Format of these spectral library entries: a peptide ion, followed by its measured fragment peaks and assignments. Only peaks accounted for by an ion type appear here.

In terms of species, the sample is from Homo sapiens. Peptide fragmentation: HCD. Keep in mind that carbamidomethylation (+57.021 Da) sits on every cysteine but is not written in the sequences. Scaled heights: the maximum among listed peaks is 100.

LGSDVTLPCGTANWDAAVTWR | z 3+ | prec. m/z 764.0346
133.04|43 = imm. C(cam)
159.09|74 = imm. W
171.11|18 = b2+
175.12|73 = y1+
186.09|17 = internal AN
215.14|13 = internal TL
230.10|23 = internal PC-CO
258.09|35 = internal PC
315.11|15 = internal PCG
359.16|13 = internal GSDV
361.20|17 = y2+
373.17|33 = b4+
416.16|22 = internal NWD
462.25|56 = y3+
487.20|13 = internal ANWD
555.28|25 = b6-H2O+
561.31|48 = y4+
573.29|17 = b6+
601.24|28 = internal PCGTAN
632.35|55 = y5+
668.36|23 = b7-H2O+
686.37|22 = b7+
703.39|99 = y6+
794.35|27 = y14-NH3++
802.87|33 = y14++
818.41|100 = y7+
1004.49|38 = y8+
1118.53|38 = y9+
1189.57|16 = y10+
1347.64|20 = y12+
Probability: 0.99

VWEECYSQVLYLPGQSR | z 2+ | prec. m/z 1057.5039
159.09|3 = imm. W
175.12|6 = y1+
258.16|4 = a2+
262.15|4 = y2+
286.15|11 = b2+
290.08|3 = internal EC
316.13|4 = internal WE
401.11|3 = internal EEC-H2O
415.20|7 = b3+
419.12|1 = internal EEC
445.17|5 = internal WEE
447.23|4 = y4+
527.26|6 = y5-NH3+
544.28|100 = y5+
657.37|37 = y6+
820.43|26 = y7+
933.51|29 = y8+
1032.58|14 = y9+
1048.51|3 = precursor-H2O++
1082.43|3 = b8+
1160.64|7 = y10+
1181.49|4 = b9+
1247.67|16 = y11+
1294.58|3 = b10+
1295.58|3 = b10+ iso1
1410.73|12 = y12+
1570.76|9 = y13+
1828.85|4 = y15+
Probability: 0.99

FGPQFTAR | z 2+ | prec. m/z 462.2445
120.08|54 = imm. F
127.09|7 = internal GP-CO
155.08|7 = internal GP
175.12|9 = y1+
177.10|10 = a2+
198.13|8 = internal PQ-CO
205.10|9 = b2+
226.12|26 = internal PQ
246.16|5 = y2+
283.14|3 = internal GPQ
302.67|5 = y5-H2O++
311.67|3 = y5++
347.21|22 = y3+
351.69|19 = y6-NH3++
360.20|100 = y6++
373.19|1 = internal PQF
379.70|3 = y7-H2O++
380.20|4 = y7-NH3++
388.71|12 = y7++
430.21|3 = b4+
476.27|2 = y4-H2O+
477.25|2 = y4-NH3+
494.28|84 = y4+
604.32|4 = y5-H2O+
605.31|18 = y5-NH3+
622.34|51 = y5+
719.39|34 = y6+
759.38|3 = y7-NH3+
776.41|39 = y7+
Probability: 0.99

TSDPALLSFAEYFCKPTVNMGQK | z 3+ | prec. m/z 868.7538
185.09|10 = internal DP-CO
189.09|9 = b2+
199.18|11 = internal LL-CO
201.12|27 = internal LS
213.09|9 = internal DP
227.17|9 = internal LL
235.11|7 = internal SF
282.18|45 = internal PAL
284.12|35 = internal DPA
286.10|15 = b3-H2O+
289.13|8 = internal CK
304.11|15 = b3+
311.14|8 = internal YF
397.21|10 = internal DPAL
463.23|7 = y4+
472.20|9 = b5+
567.28|12 = b6-H2O+
577.28|25 = y5+
585.28|14 = b6+
698.37|23 = b7+
767.72|11 = y20+++
801.38|8 = y13++
836.89|22 = y14++
874.45|86 = y8+
910.42|23 = y15++
953.94|100 = y16++
1010.48|84 = y17++
1067.03|14 = y18++
1151.06|28 = y20++
1151.57|64 = y20++ iso1
1162.56|13 = y10+
1309.63|30 = y11+
1472.71|10 = y12+
Probability: 0.99